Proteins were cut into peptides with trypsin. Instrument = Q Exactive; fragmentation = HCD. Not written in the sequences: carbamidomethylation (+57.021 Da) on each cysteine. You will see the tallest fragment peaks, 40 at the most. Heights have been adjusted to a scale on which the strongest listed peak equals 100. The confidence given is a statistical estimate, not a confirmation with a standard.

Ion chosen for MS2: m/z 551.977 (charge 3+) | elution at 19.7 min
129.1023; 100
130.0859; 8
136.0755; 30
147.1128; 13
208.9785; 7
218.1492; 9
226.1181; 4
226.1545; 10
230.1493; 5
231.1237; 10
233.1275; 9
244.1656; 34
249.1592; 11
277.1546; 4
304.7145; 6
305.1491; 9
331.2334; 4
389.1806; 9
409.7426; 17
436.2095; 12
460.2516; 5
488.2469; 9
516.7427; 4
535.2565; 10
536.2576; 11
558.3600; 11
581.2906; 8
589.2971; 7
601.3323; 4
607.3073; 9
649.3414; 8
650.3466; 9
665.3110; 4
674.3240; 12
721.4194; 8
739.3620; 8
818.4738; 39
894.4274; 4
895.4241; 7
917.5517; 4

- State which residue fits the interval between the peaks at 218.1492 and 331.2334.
  The residue matching the gap of 113.0842 is leucine or isoleucine (L/I), residue mass 113.0841.

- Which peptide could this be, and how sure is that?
  TKESYKVPYGAVLAK
Reliability: high, 99%

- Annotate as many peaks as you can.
  129.1023 = y1-18, 130.0859 = y1-17, 136.0755 = imm. Y, 147.1128 = y1, 218.1492 = y2, 230.1493 = b2, 305.1491 = b5^2, 331.2334 = y3, 389.1806 = internal PYGA, 409.7426 = y8^2, 488.2469 = internal PYGAV, 558.3600 = y6, 601.3323 = internal PYGAVL, 721.4194 = y7, 818.4738 = y8, 917.5517 = y9

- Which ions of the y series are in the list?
  y1, y2, y3, y6, y7, y8 and y9.

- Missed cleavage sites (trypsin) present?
  Count: 2. Location: after K2 and K6.

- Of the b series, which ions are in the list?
  b2 and b5.

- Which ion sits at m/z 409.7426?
  m/z 409.7426 is identified as y8^2, representing the last 8 residues (PYGAVLAK), charge 2+.